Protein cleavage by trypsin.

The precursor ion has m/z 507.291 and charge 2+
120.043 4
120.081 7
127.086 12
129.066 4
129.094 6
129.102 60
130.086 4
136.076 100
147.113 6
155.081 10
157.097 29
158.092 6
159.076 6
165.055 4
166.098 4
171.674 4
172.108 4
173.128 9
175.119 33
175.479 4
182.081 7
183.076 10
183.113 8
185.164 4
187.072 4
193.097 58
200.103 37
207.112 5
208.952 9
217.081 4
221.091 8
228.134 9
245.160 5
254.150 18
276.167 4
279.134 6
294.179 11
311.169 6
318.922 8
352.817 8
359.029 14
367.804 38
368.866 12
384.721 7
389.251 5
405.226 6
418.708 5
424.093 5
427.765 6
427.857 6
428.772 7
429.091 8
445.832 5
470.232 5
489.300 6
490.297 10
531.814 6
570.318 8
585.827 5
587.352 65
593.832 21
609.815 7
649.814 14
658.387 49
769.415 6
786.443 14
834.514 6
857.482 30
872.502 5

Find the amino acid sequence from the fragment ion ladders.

Since the precursor at m/z 507.291 has charge 2+, its neutral mass is 1012.567 Da.

For the y series, read from the C-terminus and start from water plus a proton (19.018):
y1 175.119: +156.101 = R
y2 276.167: +101.048 = T
y3 389.251: +113.084 = L/I
y4 490.297: +101.046 = T
y5 587.352: +97.055 = P
y6 658.387: +71.035 = A
y7 786.443: +128.056 = Q
y8 857.482: +71.039 = A
Final y -> MH+: 156.09 = a mass that would fit R, or G + V

From a start of one proton (1.007), the b ions read from the N-terminal end:
b? 157.097: +156.090 = a mass that would fit R, or G + V
b? 228.134: +71.037 = A

Together the steps give [156.090]AQAPTLTR, with each open stretch written as its mass. L stands for leucine or isoleucine, which have the same mass.

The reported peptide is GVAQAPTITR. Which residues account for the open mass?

GV accounts for the 156.090 gap (calc. 156.090).
The peptide's calculated mass is 1012.567 Da.

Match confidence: confident
Interpreted peaks: 129.102 (a2), 157.097 (b2), 158.092 (y1-17), 175.119 (y1), 228.134 (b3), 276.167 (y2), 294.179 (y5^2+), 384.721 (y7-18^2+), 389.251 (y3), 490.297 (y4), 587.352 (y5), 658.387 (y6), 769.415 (y7-17), 786.443 (y7), 857.482 (y8)